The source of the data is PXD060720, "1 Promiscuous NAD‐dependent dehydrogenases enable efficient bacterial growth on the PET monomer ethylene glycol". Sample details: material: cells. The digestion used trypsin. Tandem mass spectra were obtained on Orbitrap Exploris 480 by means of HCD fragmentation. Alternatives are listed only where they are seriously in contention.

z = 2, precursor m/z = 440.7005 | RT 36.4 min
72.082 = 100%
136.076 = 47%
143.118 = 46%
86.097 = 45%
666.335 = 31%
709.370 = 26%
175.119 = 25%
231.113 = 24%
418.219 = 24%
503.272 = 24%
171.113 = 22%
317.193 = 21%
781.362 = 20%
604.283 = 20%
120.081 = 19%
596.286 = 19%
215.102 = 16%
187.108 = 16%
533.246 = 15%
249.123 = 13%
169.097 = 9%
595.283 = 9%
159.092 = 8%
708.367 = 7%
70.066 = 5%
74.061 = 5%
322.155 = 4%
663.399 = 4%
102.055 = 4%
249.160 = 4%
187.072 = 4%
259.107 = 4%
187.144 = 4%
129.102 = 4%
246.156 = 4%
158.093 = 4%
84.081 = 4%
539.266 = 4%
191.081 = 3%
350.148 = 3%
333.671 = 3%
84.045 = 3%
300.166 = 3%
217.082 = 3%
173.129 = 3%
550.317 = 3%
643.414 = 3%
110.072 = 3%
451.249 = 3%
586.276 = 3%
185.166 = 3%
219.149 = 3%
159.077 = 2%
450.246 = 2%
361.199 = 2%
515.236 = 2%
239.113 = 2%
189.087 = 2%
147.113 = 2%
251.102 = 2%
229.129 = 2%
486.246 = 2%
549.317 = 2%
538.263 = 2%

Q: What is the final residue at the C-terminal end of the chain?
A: Residue: arginine (R).

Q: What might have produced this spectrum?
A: EFAN[Deamidated]GWR
Certainty: secure, 99%

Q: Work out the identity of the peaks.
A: imm. E-H2O (84.045), a1+ (102.055), imm. F (120.081), y1-NH3+ (158.093), imm. W (159.092), y1+ (175.119), a2+ (249.123), b2-H2O+ (259.107), y2+ (361.199), y3+ (418.219), y4-H2O+ (515.236), y4+ (533.246), y5+ (604.283)

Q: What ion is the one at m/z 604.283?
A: The peak at m/z 604.283 comes from y5+, that is, the last 5 residues (ANGWR), charge 1+.

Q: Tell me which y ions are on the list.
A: y1, y2, y3, y4 and y5.

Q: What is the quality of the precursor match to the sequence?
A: That is an error of -1.2 ppm, since the calculated m/z is 440.7010.

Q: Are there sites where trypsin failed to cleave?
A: Missed cleavages: none.